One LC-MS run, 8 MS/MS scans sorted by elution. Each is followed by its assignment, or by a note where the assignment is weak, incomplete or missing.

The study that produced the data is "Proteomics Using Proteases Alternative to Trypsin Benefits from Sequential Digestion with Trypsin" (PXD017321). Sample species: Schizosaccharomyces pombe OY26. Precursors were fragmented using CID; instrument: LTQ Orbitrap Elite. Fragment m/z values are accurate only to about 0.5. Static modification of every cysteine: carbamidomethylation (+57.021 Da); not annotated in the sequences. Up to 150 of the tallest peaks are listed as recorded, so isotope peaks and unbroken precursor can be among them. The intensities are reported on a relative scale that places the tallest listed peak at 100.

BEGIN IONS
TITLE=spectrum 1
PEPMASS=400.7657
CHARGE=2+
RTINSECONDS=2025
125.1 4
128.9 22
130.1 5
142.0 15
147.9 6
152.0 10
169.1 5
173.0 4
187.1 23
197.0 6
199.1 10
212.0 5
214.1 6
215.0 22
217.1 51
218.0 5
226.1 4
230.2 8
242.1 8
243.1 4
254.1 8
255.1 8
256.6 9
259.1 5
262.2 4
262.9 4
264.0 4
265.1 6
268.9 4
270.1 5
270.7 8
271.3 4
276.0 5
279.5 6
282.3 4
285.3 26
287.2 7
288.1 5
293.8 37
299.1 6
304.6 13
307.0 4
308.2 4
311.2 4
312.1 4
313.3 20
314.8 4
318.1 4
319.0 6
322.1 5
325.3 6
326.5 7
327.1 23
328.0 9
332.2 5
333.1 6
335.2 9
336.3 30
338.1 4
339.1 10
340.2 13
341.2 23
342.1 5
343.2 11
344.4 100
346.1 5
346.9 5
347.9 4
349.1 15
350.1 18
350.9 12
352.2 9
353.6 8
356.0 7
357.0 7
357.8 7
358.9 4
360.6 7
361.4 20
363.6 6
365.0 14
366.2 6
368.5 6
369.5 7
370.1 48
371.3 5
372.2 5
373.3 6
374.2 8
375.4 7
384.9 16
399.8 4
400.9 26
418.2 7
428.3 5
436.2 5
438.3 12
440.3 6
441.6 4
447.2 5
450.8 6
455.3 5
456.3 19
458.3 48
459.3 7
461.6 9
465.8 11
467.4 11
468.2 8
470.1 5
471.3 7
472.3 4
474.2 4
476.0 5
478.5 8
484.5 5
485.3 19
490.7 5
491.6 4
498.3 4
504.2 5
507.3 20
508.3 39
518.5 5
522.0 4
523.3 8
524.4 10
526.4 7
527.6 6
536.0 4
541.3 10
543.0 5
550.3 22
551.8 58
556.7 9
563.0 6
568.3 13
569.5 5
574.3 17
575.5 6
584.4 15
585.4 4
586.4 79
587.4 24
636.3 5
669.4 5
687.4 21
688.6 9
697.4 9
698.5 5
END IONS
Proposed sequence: LTKLKPT
Confidence in the match: probable
Molecular formula: C37H69N9O10; Intensity explained: 31%; Residues whose order the peaks leave open: P6-T7
Ion assignments: 187.1 [a2], 199.1 [y2-H2O], 215.0 [b2], 217.1 [y2], 293.8 [y5++], 343.2 [b3], 344.4 [y6++], 438.3 [b4-H2O], 440.3 [y4-H2O], 456.3 [b4], 458.3 [y4], 459.3 [y4 iso1], 568.3 [y5-H2O], 569.5 [y5-H2O iso1], 584.4 [b5], 585.4 [b5 iso1], 586.4 [y5], 587.4 [y5 iso1], 669.4 [y6-H2O], 687.4 [y6], 688.6 [y6 iso1]

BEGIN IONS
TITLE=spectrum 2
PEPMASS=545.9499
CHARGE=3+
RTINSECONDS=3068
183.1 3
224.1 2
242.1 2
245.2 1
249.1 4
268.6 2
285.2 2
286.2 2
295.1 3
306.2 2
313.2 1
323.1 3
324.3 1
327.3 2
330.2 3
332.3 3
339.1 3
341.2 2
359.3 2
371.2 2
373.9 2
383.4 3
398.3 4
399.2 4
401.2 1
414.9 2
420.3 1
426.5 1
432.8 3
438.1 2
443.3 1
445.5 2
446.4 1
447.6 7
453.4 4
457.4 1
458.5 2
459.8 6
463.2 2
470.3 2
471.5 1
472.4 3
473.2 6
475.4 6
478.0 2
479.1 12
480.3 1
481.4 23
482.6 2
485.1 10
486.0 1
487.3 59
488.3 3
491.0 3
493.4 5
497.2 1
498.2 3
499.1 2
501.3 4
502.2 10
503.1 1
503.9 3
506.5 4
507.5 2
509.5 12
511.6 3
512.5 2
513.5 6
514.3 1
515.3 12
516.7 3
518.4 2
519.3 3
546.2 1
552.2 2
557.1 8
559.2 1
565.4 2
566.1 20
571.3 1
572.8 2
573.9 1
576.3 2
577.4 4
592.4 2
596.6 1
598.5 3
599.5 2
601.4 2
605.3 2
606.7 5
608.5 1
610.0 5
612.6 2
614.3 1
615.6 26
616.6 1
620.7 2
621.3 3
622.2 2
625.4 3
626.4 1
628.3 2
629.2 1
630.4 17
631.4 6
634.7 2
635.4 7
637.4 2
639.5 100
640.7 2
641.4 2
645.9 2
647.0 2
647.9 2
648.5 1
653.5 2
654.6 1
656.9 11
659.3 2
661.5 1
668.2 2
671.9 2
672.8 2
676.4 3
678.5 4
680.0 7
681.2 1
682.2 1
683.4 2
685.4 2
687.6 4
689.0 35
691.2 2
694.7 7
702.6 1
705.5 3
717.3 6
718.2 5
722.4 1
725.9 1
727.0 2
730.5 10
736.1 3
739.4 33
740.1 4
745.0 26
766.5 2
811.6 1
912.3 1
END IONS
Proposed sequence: GTTVFASARKPEAATE
Confidence in the match: probable
Molecular formula: C70H114N20O25; Intensity explained: 34%; Residues whose order the peaks leave open: G1-T2, S7-A14
Ion assignments: 249.1 [y2], 502.2 [y5-H2O], 503.1 [y5-H2O iso1], 566.1 [y11++], 577.4 [b6], 630.4 [y12-H2O++], 639.5 [y12++], 689.0 [y13++], 730.5 [y14-H2O++], 739.4 [y14++], 745.0 [b15++]

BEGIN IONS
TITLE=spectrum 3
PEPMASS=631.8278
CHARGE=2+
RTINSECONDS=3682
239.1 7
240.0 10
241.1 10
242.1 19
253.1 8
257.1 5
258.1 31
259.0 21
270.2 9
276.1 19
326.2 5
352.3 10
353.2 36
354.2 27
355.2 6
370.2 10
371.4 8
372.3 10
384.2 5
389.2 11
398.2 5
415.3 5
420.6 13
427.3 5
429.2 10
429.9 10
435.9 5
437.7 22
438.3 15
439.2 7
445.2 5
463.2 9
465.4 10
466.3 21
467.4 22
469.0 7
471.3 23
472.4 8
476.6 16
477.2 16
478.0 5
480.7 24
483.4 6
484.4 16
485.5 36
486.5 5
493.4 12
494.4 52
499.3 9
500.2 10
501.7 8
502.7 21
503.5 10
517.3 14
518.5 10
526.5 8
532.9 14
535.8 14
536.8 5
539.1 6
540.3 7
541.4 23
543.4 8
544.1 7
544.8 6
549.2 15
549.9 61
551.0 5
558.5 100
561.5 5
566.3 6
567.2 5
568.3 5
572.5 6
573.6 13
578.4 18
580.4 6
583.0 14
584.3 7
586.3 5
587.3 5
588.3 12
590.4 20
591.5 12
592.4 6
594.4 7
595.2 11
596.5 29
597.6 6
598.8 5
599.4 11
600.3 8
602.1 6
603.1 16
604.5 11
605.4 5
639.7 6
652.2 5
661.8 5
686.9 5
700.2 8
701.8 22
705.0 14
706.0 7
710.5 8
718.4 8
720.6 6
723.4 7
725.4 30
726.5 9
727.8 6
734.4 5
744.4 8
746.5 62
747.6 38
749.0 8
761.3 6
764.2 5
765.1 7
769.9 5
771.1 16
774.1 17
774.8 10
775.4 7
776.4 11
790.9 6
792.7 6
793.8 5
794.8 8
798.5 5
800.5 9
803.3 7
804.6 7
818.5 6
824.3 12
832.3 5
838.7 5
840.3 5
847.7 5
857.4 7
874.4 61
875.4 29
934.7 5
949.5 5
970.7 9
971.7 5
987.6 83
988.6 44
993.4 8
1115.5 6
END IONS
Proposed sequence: LRNSFQQLQE
Confidence in the match: secure
Molecular formula: C54H87N17O18; Intensity explained: 31%; Residues whose order the peaks leave open: L1-R2, F5-Q6
Ion assignments: 253.1 [b2-NH3], 270.2 [b2], 276.1 [y2], 384.2 [b3], 389.2 [y3], 471.3 [b4], 472.4 [b4 iso1], 494.4 [b8++], 499.3 [y4-H2O], 500.2 [y4-NH3], 517.3 [y4], 558.5 [b9++], 746.5 [b6], 747.6 [b6 iso1], 775.4 [y6-NH3], 874.4 [b7], 875.4 [b7 iso1], 987.6 [b8], 988.6 [b8 iso1], 993.4 [y8], 1115.5 [b9]

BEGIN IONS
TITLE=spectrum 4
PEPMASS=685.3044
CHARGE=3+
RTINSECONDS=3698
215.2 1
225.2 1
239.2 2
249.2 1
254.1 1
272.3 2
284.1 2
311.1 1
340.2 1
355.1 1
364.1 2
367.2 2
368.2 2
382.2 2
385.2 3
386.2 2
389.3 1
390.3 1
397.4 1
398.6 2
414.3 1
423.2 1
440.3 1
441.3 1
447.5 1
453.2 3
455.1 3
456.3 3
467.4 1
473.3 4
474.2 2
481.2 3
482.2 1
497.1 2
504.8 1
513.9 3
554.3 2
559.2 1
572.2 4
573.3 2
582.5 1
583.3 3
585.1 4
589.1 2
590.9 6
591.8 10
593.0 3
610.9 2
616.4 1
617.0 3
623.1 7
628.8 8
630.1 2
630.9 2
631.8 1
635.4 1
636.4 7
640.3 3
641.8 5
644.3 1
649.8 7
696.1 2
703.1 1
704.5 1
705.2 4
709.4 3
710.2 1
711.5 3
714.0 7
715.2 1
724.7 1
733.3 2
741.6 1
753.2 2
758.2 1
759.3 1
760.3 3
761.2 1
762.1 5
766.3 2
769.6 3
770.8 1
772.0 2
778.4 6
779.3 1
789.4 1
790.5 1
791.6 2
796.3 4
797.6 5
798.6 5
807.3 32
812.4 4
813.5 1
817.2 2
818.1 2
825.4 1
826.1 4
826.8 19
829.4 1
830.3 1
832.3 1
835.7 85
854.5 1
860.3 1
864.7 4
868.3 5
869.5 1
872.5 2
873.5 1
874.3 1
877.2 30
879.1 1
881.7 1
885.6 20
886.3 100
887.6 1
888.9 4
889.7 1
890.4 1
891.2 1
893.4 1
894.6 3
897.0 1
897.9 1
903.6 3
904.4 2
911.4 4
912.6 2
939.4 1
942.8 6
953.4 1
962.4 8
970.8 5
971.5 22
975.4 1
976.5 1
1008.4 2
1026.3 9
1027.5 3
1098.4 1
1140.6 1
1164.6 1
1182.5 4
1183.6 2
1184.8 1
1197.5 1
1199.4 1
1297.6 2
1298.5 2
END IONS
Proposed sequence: unassigned

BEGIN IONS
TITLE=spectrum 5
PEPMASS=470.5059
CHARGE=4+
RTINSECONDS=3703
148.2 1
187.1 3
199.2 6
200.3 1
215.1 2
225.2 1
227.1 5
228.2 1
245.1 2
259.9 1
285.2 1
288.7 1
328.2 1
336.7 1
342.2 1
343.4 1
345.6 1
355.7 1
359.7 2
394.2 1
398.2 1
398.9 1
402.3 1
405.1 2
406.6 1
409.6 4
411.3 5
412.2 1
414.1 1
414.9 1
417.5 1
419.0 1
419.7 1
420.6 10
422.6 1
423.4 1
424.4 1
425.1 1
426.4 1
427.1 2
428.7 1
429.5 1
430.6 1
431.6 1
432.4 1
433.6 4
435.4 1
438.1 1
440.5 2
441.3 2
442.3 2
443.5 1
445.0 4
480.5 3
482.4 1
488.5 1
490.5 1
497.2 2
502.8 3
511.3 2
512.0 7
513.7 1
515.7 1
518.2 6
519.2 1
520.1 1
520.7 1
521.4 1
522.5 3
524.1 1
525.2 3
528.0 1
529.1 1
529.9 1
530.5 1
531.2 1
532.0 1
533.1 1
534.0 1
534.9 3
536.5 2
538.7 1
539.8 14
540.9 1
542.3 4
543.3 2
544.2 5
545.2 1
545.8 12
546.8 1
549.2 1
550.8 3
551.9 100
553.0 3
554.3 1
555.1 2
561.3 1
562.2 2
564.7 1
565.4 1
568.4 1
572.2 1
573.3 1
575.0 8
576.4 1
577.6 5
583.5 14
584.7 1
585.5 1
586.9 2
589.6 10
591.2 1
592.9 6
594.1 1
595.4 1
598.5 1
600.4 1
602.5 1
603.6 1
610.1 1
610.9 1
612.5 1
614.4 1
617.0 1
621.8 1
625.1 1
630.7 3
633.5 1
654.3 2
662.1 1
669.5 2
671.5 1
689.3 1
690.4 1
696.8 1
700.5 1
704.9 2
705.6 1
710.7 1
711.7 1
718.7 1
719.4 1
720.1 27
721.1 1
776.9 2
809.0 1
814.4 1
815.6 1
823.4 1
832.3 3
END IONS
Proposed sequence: LLTITNIRDEHRTAPE
Confidence in the match: probable
Molecular formula: C80H135N25O27; Intensity explained: 49%; Residues whose order the peaks leave open: T3-I4, N6-D9, E10-E16
Ion assignments: 199.2 [a2], 420.6 [y7++], 539.8 [b14-H2O+++], 542.3 [b5], 545.8 [b14+++ or y14-H2O+++], 551.9 [y14+++], 583.5 [y15-H2O+++], 589.6 [y15+++], 669.5 [y11++], 720.1 [y12++]

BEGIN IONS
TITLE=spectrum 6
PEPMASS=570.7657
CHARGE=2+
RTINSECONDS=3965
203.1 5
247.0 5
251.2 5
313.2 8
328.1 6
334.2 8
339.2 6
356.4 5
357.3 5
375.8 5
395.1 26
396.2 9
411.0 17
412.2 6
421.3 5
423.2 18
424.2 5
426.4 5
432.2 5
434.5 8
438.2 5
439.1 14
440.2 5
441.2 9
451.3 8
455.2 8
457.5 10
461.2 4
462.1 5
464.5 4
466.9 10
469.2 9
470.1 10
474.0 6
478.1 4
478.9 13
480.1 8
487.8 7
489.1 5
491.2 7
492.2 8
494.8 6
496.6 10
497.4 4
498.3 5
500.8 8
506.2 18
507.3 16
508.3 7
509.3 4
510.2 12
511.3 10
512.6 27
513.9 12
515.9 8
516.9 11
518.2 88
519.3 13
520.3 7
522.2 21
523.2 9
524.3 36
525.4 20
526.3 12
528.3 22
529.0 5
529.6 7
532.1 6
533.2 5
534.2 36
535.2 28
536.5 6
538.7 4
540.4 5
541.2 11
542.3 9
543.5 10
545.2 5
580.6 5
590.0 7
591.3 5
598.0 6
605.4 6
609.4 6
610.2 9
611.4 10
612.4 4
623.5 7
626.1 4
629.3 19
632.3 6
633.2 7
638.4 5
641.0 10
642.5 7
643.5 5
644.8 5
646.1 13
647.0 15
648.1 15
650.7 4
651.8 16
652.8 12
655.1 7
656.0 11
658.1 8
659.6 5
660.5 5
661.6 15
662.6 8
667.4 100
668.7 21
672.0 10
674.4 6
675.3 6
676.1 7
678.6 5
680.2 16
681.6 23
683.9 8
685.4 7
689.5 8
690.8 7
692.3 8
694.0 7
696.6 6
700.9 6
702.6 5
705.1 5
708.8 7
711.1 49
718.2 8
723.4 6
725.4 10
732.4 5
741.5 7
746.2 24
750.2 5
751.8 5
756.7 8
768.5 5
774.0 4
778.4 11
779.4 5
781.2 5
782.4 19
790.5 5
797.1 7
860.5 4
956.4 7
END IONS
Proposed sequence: unknown

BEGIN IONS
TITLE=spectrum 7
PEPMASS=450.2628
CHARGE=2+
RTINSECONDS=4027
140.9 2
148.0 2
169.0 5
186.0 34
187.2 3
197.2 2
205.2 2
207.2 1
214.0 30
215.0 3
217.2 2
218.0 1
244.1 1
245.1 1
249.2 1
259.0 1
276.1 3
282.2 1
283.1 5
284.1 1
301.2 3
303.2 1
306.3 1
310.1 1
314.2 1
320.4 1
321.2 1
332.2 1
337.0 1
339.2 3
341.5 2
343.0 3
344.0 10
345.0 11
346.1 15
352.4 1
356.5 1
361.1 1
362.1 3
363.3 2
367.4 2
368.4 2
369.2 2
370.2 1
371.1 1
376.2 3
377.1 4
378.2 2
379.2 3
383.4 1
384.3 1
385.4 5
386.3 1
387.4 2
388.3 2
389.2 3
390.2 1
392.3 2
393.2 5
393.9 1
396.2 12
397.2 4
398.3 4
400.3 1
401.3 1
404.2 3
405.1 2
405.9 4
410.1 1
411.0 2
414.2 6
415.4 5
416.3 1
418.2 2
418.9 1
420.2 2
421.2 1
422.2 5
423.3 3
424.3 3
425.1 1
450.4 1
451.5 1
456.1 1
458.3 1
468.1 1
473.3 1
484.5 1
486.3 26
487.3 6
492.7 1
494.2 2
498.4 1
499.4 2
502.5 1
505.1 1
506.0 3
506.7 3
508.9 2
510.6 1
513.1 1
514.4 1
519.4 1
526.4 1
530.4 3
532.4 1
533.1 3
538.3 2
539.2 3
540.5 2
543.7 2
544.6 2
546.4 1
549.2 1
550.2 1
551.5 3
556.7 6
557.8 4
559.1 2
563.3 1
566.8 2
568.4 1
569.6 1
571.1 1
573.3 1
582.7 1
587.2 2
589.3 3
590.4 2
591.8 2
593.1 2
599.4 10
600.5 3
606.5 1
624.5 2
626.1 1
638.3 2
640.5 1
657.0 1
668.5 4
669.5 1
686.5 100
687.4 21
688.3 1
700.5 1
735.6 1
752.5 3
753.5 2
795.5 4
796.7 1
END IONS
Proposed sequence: NVSLPLKE
Confidence in the match: secure
Molecular formula: C40H70N10O13; Intensity explained: 51%; Residues whose order the peaks leave open: N1-V2
Ion assignments: 148.0 [y1], 186.0 [a2], 214.0 [b2], 276.1 [y2], 283.1 [b3-H2O], 301.2 [b3], 344.0 [y6++], 389.2 [y3], 396.2 [b4-H2O], 414.2 [b4], 486.3 [y4], 487.3 [y4 iso1], 599.4 [y5], 600.5 [y5 iso1], 668.5 [y6-H2O], 669.5 [y6-H2O iso1], 686.5 [y6], 687.4 [y6 iso1], 752.5 [b7], 753.5 [b7 iso1]

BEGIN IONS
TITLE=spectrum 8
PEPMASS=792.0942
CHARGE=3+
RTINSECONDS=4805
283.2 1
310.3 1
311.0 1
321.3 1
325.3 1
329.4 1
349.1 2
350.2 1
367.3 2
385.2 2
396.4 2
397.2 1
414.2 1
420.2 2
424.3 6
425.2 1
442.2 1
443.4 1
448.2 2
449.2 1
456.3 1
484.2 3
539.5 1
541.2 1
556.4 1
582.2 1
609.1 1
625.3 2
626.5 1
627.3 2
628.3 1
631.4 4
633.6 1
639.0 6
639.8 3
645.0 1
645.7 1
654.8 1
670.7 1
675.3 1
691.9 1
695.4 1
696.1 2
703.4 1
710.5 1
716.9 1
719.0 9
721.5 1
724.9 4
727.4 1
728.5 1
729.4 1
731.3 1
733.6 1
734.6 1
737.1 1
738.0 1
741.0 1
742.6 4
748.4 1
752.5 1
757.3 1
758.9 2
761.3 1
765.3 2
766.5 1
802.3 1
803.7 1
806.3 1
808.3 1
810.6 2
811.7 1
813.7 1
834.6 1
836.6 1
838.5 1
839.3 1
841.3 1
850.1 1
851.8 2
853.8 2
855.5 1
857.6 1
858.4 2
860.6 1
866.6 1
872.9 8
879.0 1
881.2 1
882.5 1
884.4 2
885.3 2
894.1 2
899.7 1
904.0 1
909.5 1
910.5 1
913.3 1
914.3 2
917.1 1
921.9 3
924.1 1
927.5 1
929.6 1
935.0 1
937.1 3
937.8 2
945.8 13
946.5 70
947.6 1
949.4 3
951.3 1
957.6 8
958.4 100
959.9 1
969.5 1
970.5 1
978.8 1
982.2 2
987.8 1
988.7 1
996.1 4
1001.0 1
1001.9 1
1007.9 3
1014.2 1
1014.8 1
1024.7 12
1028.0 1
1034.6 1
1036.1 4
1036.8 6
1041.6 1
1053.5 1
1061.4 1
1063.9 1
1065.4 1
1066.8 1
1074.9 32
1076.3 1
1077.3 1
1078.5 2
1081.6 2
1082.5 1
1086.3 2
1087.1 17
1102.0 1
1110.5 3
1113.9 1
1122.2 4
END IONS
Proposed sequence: no peptide assigned